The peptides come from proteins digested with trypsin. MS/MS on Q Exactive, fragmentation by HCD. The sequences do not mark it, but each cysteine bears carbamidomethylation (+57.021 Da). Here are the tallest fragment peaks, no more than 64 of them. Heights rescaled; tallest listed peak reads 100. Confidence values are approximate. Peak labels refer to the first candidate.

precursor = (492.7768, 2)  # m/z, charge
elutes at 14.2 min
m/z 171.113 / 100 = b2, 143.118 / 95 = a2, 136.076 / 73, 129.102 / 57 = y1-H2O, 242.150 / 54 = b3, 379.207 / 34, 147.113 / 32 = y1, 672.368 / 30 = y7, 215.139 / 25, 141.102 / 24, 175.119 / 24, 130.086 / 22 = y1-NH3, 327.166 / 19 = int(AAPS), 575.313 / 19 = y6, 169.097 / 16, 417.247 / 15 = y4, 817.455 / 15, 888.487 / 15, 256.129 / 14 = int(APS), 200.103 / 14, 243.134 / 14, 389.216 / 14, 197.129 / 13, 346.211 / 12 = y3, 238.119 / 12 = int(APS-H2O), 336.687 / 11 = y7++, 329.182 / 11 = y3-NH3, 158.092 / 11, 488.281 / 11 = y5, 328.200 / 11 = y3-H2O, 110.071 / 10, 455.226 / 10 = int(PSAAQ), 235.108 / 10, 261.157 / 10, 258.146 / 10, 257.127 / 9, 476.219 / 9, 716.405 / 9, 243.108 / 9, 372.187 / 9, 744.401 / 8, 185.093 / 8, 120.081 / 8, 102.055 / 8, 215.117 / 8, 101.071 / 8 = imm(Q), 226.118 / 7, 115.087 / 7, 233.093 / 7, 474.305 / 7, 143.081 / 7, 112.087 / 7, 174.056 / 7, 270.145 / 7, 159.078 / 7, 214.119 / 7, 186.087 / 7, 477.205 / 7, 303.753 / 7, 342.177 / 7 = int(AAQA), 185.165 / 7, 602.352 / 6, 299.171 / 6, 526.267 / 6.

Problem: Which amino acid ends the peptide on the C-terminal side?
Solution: Lysine, symbol K.

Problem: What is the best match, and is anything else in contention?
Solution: AVAAPSAAQAK (prob. 99%)

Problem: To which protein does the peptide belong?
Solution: Adenylyl cyclase-associated protein (capt, Q9VPX6), residues 616 to 626.

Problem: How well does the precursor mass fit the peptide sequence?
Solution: The deviation from the calculated m/z of 492.7773 is -1.0 ppm.

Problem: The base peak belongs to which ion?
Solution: The ion at m/z 171.113 is b2, corresponding to the first 2 residues (AV), charge 1+.

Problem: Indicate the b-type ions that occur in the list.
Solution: b2 and b3.